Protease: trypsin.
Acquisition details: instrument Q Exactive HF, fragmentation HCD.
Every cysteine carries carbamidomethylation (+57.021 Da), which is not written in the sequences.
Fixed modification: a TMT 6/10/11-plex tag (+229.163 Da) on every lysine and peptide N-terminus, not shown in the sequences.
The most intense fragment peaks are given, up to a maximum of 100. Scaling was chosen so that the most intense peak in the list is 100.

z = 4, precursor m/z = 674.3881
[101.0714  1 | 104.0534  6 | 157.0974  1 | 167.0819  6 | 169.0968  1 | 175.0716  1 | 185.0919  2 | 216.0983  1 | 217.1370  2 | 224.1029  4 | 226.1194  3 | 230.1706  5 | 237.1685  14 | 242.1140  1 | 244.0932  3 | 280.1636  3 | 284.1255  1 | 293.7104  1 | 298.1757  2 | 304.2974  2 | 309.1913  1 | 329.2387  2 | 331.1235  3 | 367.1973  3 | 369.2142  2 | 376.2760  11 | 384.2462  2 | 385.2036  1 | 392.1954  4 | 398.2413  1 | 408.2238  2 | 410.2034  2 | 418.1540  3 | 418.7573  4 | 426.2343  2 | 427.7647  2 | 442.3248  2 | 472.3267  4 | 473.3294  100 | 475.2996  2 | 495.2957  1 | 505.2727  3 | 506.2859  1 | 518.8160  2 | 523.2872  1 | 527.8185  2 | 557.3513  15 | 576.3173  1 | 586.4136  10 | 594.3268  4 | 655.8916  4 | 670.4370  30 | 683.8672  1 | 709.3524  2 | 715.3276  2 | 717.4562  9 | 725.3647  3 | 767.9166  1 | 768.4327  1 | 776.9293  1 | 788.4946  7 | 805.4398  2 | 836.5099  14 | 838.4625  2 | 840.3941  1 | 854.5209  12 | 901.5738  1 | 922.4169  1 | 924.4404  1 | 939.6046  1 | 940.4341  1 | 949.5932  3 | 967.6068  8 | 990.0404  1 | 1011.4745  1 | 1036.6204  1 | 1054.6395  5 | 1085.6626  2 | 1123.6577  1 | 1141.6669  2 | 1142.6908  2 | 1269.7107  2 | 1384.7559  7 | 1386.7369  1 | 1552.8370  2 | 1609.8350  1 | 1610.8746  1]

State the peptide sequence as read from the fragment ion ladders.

The neutral mass of the precursor (m/z 674.3881, 4+) is 2693.523 Da.

Stepping through the y ions from the C-terminus, beginning from water plus a proton (19.018):
y1 376.2760: +357.2582 = K(+229.16)
y2 473.3294: +97.0534 = P
y3 586.4136: +113.0842 = L/I
y4 717.4562: +131.0426 = M
y5 788.4946: +71.0384 = A
y6 901.5738: +113.0792 = L/I
y8 1085.6626: +184.0888 = possibly P + S
y9 1142.6908: +57.0282 = G
From the final y ion to the full peptide (MH+): 1551.84 = residues left unassigned

Starting from a proton (1.007), the b series reads from the N-terminus:
b1 329.2387: +328.2314 = V with the terminal +229.16
b2 442.3248: +113.0861 = L/I
b3 557.3513: +115.0265 = D
b4 670.4370: +113.0857 = L/I
b6 854.5209: +184.0839 = possibly P + S
b7 967.6068: +113.0859 = L/I
b8 1054.6395: +87.0327 = S
b9 1141.6669: +87.0274 = S
b11 1384.7559: +243.0890 = possibly D + Q, or E + N, or G + W
b13 1552.8370: +168.0811 = possibly A + P

These steps get as far as VLDL[184.0839]LSS[243.0890][168.0811]G[184.0888]LAMLPK, leaving the gaps open. L = Leu or Ile.

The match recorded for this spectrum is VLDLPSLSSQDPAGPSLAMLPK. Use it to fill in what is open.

PS accounts for the 184.0839 gap (calc. 184.085).
QD accounts for the 243.0890 gap (calc. 243.086).
PA accounts for the 168.0811 gap (calc. 168.090).
PS accounts for the 184.0888 gap (calc. 184.085).
Peptide mass: 2693.508 Da (calculated).

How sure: firm
Marked peaks:
- y1, 376.2760
- y2, 473.3294
- y2(2+), 237.1685
- y3, 586.4136
- y3(2+), 293.7104
- y4, 717.4562
- y5, 788.4946
- y6, 901.5738
- y8, 1085.6626
- y9, 1142.6908
- y11(2+), 655.8916
- b1, 329.2387
- b2, 442.3248
- b3, 557.3513
- b4, 670.4370
- b6, 854.5209
- b7, 967.6068
- b8, 1054.6395
- b9, 1141.6669
- b11, 1384.7559
- b13, 1552.8370
- y13-H2O(2+), 768.4327
- b6-H2O, 836.5099
- b7-H2O, 949.5932
- b8-H2O, 1036.6204
- b9-H2O, 1123.6577
- a7, 939.6046
- internal-PS-CO, 157.0974
- internal-PS-H2O, 167.0819
- internal-PA, 169.0968
- internal-SS, 175.0716
- internal-PS, 185.0919
- internal-SQ, 216.0983
- internal-GPS-H2O, 224.1029
- internal-PAG, 226.1194
- internal-GPS, 242.1140
- internal-QD, 244.0932
- internal-DPA, 284.1255
- internal-LPS, 298.1757
- internal-SQD, 331.1235
- internal-PSLA, 369.2142
- internal-PAGPS, 410.2034
- internal-PAGPSL, 523.2872
- immonium Q, 101.0714
- immonium M, 104.0534
- intact tag, 230.1706